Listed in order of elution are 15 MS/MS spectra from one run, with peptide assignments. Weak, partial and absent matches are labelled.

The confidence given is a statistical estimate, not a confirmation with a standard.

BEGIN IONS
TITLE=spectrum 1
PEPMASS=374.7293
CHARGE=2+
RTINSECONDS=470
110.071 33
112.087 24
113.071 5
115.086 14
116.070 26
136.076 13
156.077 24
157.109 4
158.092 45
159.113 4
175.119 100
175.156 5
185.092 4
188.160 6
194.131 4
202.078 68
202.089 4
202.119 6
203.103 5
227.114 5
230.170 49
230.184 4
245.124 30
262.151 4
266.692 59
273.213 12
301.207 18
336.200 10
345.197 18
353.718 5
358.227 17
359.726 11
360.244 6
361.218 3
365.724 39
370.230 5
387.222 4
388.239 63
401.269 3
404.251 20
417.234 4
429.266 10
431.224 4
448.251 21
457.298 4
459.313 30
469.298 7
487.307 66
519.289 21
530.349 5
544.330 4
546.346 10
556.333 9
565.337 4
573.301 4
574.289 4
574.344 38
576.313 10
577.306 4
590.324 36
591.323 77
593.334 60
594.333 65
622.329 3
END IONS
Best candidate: unidentified

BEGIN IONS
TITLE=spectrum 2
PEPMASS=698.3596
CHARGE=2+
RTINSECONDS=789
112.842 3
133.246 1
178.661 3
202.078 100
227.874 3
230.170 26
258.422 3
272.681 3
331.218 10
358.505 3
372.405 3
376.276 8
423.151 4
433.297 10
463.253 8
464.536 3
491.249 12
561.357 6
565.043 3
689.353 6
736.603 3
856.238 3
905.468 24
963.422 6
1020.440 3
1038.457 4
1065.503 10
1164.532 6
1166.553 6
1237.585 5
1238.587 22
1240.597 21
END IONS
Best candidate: [+229.1629]-TC[+57.0215]PSC[+57.0215]QGK[+229.1629]
Confidence in the match: 75%
Lower-ranked matches: another sequence or form (25%)
Peak annotations:
376.276: y1
433.297: y2
561.357: y3
905.468: y6
1065.503: y7
331.218: b1
491.249: b2
963.422: b6
1020.440: b7
463.253: a2
689.353: precursor-H2O(2+)
230.170: intact tag

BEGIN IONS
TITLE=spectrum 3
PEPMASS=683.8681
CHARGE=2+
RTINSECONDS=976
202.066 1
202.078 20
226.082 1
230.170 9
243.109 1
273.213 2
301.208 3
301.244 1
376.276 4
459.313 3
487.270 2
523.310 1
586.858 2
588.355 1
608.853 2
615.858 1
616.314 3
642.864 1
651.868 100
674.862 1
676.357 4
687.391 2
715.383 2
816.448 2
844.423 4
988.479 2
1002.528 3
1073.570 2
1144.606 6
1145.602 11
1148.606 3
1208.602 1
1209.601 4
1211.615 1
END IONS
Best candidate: [+229.1629]-AGEEVEM[+15.9949]K[+229.1629]
Confidence in the match: 90%
Stretches of unproven order: G2-E3
Peak annotations:
376.276: y1
523.310: y2
301.208: b1
487.270: b3
616.314: b4
715.383: b5
844.423: b6
459.313: y2-CH4SO
588.355: y3-CH4SO
1002.528: y7-CH4SO
273.213: a1
687.391: a5
651.868: precursor-CH4SO(2+)
674.862: precursor-H2O(2+)
230.170: intact tag

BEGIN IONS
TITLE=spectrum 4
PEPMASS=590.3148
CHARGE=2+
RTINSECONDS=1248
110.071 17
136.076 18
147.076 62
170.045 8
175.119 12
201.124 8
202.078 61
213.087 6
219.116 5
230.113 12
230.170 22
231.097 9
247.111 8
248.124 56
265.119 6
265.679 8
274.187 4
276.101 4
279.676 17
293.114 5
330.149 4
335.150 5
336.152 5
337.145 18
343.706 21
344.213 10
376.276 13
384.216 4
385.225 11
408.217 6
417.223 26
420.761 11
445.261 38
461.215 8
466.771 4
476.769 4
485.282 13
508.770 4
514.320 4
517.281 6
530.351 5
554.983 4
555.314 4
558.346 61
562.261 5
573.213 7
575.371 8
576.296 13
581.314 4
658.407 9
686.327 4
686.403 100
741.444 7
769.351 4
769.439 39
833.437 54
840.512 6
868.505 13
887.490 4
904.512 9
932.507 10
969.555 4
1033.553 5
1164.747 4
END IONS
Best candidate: [+229.1629]-NTLQM[+15.9949]VTQ
Confidence in the match: 95%
Stretches of unproven order: none
Peak annotations:
147.076: y1
248.124: y2
344.213: b1
445.261: b2
558.346: b3
686.403: b4
833.437: b5
932.507: b6
1033.553: b7
230.113: y2-H2O
231.097: y2-NH3
769.439: b5-CH4SO
868.505: b6-CH4SO
969.555: b7-CH4SO
530.351: a3
658.407: a4
904.512: a6
581.314: precursor-H2O(2+)
201.124: int(VT)
219.116: int(M[+15.9949]V-CO)
247.111: int(M[+15.9949]V)
276.101: int(QM[+15.9949])
230.170: intact tag

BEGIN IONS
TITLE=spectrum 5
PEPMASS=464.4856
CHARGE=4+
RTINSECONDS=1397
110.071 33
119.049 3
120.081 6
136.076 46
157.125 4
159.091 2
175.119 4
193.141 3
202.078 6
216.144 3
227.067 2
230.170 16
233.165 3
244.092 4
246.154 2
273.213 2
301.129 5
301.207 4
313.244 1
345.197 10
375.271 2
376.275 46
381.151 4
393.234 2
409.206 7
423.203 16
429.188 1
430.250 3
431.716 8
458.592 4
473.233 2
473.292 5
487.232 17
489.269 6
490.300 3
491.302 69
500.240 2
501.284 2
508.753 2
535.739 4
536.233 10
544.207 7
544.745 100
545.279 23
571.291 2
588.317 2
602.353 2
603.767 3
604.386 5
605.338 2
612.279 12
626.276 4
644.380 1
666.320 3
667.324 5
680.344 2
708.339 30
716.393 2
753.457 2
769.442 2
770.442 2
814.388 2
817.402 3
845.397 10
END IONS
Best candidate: [+229.1629]-AEDYHQDYLDK[+229.1629]
Confidence in the match: 95%
Stretches of unproven order: none
Peak annotations:
376.275: y1
491.302: y2
246.154: y2(2+)
604.386: y3
301.207: b1
430.250: b2
545.279: b3
708.339: b4
845.397: b5
423.203: b5(2+)
487.232: b6(2+)
544.745: b7(2+)
626.276: b8(2+)
473.292: y2-H2O
535.739: b7-H2O(2+)
536.233: b7-NH3(2+)
273.213: a1
680.344: a4
817.402: a5
244.092: int(QD)
301.129: int(YH)
381.151: int(HQD)
429.188: int(YHQ)
110.071: imm. H
136.076: imm. Y
230.170: intact tag

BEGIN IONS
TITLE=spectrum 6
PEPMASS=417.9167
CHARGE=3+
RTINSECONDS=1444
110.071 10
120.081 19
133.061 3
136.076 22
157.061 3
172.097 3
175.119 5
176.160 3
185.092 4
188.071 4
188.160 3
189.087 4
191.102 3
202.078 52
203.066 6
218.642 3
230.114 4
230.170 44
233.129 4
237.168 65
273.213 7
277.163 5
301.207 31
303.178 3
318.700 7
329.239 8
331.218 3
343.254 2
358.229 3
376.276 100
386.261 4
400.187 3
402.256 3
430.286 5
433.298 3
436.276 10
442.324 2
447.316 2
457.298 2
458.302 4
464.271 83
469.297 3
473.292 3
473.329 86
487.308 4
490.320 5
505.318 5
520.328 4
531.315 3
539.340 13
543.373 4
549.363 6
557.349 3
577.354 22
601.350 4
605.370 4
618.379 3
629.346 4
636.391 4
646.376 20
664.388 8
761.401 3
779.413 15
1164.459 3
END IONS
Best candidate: [+229.1629]-AYLSDPK[+229.1629]
Confidence in the match: 85%
Lower-ranked matches: another sequence or form (15%)
Stretches of unproven order: none
Peak annotations:
376.276: y1
473.329: y2
237.168: y2(2+)
301.207: b1
464.271: b2
577.354: b3
664.388: b4
779.413: b5
646.376: b4-H2O
761.401: b5-H2O
273.213: a1
436.276: a2
549.363: a3
636.391: a4
203.066: int(SD)
136.076: imm. Y
230.170: intact tag

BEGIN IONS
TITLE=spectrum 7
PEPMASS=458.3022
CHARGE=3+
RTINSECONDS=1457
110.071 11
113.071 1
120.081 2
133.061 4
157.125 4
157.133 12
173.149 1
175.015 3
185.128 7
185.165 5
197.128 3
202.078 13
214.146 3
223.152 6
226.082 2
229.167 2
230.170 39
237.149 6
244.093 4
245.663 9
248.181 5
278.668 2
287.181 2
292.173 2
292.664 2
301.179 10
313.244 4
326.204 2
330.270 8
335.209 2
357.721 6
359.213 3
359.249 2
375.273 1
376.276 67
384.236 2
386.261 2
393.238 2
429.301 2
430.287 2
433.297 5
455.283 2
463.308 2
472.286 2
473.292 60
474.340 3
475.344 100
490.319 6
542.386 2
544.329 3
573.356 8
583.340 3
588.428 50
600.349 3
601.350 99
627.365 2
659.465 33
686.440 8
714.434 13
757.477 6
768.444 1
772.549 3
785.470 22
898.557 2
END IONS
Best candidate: [+229.1629]-GSGLGLAIVK[+229.1629]
Confidence in the match: 95%
Stretches of unproven order: G1-L4
Peak annotations:
376.276: y1
475.344: y2
588.428: y3
659.465: y4
772.549: y5
544.329: b4
601.350: b5
714.434: b6
785.470: b7
898.557: b8
359.249: y1-NH3
583.340: b5-H2O
573.356: a5
686.440: a6
757.477: a7
157.133: int(LA-CO)
185.128: int(LA)
230.170: intact tag

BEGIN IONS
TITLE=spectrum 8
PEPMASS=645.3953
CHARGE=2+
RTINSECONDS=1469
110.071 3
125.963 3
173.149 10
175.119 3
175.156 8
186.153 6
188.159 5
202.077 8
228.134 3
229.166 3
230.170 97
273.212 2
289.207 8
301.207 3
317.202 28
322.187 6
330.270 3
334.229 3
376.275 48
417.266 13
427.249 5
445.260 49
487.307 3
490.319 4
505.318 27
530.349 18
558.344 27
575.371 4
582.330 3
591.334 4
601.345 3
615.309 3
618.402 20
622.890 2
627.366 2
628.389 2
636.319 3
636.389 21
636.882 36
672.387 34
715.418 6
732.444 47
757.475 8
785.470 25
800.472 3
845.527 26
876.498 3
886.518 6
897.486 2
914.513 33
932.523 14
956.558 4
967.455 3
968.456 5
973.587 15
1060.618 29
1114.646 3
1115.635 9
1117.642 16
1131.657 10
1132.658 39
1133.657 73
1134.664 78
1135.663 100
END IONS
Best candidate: [+229.1629]-SQINLEK[+229.1629]
Confidence in the match: 90%
Protein: TolC family protein (EG352_11170, A0AAD1DWH2)
Stretches of unproven order: none
Peak annotations:
376.275: y1
505.318: y2
618.402: y3
732.444: y4
845.527: y5
973.587: y6
317.202: b1
445.260: b2
558.344: b3
672.387: b4
785.470: b5
914.513: b6
487.307: y2-H2O
715.418: y4-NH3
956.558: y6-NH3
427.249: b2-H2O
897.486: b6-NH3
289.207: a1
417.266: a2
530.349: a3
757.475: a5
886.518: a6
636.389: precursor-H2O(2+)
636.882: precursor-NH3(2+)
228.134: int(IN)
230.170: intact tag

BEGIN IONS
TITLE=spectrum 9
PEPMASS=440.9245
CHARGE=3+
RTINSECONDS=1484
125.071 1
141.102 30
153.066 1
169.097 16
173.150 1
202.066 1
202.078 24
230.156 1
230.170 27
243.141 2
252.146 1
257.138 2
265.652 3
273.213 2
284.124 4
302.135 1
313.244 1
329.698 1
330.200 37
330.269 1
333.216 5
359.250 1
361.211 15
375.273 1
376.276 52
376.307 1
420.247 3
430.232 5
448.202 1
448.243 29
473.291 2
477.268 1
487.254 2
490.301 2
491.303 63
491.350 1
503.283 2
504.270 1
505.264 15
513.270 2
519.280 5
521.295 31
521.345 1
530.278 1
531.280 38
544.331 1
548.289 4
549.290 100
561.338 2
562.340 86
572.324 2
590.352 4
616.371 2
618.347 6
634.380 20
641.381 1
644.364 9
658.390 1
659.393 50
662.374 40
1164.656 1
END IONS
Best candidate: [+229.1629]-MSTLPADK[+229.1629]
Confidence in the match: 98%
Stretches of unproven order: none
Peak annotations:
376.276: y1
491.303: y2
562.340: y3
659.393: y4
330.200: y4(2+)
361.211: b1
448.243: b2
549.290: b3
662.374: b4
359.250: y1-NH3
473.291: y2-H2O
544.331: y3-H2O
641.381: y4-H2O
430.232: b2-H2O
531.280: b3-H2O
644.364: b4-H2O
333.216: a1
420.247: a2
521.295: a3
634.380: a4
141.102: int(PA-CO)
169.097: int(PA)
284.124: int(PAD)
230.170: intact tag

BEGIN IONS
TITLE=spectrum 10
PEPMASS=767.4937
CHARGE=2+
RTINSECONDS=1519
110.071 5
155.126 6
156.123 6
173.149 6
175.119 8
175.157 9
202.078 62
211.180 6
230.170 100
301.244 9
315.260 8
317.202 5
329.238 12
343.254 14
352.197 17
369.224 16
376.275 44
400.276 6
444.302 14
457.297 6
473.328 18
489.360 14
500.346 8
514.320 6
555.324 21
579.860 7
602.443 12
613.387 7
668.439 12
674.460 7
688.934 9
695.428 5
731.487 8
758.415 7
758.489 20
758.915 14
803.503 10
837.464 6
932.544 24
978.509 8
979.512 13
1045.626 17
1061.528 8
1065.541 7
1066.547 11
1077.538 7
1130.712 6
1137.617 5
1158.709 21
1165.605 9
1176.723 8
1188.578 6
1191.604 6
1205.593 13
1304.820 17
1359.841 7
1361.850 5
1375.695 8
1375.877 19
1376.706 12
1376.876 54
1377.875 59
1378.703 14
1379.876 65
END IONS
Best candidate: [+229.1629]-SK[+229.1629]EELLK[+229.1629]
Confidence in the match: 75%
Lower-ranked matches: [+229.1629]-SK[+229.1629]EELIK[+229.1629] (10%); another sequence or form (15%)
Peak annotations (top candidate):
376.275: y1
489.360: y2
602.443: y3
731.487: y4
317.202: b1
674.460: b2
803.503: b3
932.544: b4
1045.626: b5
1158.709: b6
579.860: b6(2+)
1130.712: a6
758.489: precursor-H2O(2+)
230.170: intact tag
Likely also present: [+229.1629]-VQGVSYDSVPPR (2+), giving y1 175.119, y3 369.224, b2 457.297, b3 514.320, y5 555.324, b4 613.387, b7 978.509, b8 1065.541

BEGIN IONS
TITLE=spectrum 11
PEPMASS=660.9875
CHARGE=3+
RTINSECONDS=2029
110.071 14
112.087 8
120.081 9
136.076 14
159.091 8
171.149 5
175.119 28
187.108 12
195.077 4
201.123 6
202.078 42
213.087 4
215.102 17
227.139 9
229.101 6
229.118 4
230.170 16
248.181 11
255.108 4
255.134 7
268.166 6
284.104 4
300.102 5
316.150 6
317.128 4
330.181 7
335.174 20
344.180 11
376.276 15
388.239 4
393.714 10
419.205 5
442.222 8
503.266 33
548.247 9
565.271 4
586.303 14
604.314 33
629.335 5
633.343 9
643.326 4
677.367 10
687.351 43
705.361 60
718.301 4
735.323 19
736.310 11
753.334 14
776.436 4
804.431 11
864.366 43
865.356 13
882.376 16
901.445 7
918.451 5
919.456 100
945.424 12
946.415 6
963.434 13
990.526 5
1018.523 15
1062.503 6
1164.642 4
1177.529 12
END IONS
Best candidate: no confident match

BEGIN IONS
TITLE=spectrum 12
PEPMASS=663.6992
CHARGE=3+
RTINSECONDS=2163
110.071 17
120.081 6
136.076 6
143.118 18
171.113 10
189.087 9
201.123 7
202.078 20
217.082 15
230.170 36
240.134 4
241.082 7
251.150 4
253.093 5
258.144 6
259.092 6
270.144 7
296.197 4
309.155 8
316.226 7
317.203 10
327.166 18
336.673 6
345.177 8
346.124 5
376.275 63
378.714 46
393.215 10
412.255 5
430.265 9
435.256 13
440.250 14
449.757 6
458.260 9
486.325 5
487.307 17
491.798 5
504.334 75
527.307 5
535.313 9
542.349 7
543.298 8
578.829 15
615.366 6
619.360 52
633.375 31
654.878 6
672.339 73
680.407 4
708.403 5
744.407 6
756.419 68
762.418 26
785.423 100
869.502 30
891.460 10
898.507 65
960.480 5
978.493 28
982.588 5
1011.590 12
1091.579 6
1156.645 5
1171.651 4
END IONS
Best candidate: [+229.1629]-SPEELLISEEEQK[+229.1629]
Confidence in the match: 99%
Protein: Sigma-70 family RNA polymerase sigma factor (EU348_16655, A0A411DQS9)
Stretches of unproven order: P2-E3
Peak annotations:
376.275: y1
504.334: y2
633.375: y3
762.418: y4
891.460: y5
978.493: y6
1091.579: y7
317.203: b1
543.298: b3
672.339: b4
785.423: b5
898.507: b6
1011.590: b7
486.325: y2-H2O
487.307: y2-NH3
615.366: y3-H2O
744.407: y4-H2O
960.480: y6-H2O
189.087: int(SE-CO)
201.123: int(IS)
217.082: int(SE)
241.082: int(EE-H2O)
259.092: int(EE)
346.124: int(SEE)
230.170: intact tag

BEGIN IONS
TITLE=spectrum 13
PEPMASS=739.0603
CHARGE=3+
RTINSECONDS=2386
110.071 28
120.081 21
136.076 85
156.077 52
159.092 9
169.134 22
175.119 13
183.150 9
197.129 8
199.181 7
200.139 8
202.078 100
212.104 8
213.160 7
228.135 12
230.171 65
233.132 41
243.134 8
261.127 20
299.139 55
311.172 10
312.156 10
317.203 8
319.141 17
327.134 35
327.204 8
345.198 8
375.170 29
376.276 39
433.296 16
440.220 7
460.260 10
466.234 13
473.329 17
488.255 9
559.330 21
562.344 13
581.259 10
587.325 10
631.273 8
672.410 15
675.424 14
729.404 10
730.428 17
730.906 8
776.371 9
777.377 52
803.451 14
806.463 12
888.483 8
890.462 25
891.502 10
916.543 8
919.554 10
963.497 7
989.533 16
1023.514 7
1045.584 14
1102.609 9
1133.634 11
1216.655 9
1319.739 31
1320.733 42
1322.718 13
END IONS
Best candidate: unknown

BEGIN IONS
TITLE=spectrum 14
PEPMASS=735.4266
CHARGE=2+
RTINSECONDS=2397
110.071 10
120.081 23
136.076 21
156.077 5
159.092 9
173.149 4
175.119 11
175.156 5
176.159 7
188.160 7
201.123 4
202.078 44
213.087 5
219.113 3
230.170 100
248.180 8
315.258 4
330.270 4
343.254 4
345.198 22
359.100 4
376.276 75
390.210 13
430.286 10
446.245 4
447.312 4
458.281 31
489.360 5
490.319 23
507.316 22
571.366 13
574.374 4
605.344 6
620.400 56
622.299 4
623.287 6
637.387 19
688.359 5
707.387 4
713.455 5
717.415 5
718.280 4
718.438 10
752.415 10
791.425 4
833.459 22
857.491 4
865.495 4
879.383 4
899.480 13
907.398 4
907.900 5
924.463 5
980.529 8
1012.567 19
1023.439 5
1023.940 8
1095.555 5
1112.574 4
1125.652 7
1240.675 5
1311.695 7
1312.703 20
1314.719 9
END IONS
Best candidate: [+229.1629]-DILFDFNK[+229.1629]
Confidence in the match: 95%
Stretches of unproven order: none
Peak annotations:
376.276: y1
490.319: y2
637.387: y3
752.415: y4
899.480: y5
1012.567: y6
1125.652: y7
345.198: b1
458.281: b2
571.366: b3
718.438: b4
833.459: b5
980.529: b6
430.286: a2
120.081: imm. F
230.170: intact tag

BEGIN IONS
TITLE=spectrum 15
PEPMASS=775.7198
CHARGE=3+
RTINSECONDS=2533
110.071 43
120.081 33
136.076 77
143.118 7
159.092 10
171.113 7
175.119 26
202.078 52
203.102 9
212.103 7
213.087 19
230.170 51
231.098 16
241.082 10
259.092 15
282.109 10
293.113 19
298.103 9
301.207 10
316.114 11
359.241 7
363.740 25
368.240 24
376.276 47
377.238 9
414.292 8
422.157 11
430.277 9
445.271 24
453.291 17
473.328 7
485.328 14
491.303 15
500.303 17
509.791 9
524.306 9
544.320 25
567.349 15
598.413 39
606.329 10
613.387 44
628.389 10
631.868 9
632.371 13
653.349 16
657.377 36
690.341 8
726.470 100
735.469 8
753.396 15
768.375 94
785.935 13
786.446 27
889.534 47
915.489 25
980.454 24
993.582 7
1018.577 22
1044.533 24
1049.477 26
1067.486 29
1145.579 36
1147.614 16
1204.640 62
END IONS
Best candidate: [+229.1629]-FFEDPDSITEEEINAALR
Confidence in the match: 99%
Protein: Elongation factor G (fusA, A0A1Z3W7D5)
Stretches of unproven order: P5-D6, E12-I13, A16-L17
Peak annotations:
175.119: y1
359.241: y3
430.277: y4
544.320: y5
786.446: y7
915.489: y8
1044.533: y9
1145.579: y10
377.238: b1
524.306: b2
653.349: b3
768.375: b4
980.454: b6
1067.486: b7
1049.477: b7-H2O
120.081: imm. F
230.170: intact tag

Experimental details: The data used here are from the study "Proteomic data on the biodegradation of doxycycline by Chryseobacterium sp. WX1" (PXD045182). The sample derives from Chryseobacterium sp. P567. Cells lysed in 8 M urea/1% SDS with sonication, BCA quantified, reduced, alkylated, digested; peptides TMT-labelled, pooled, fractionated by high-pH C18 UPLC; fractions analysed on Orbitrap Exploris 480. Enzymatic digestion was performed using trypsin. The instrument was Orbitrap Exploris 480, and the fragmentation method was HCD.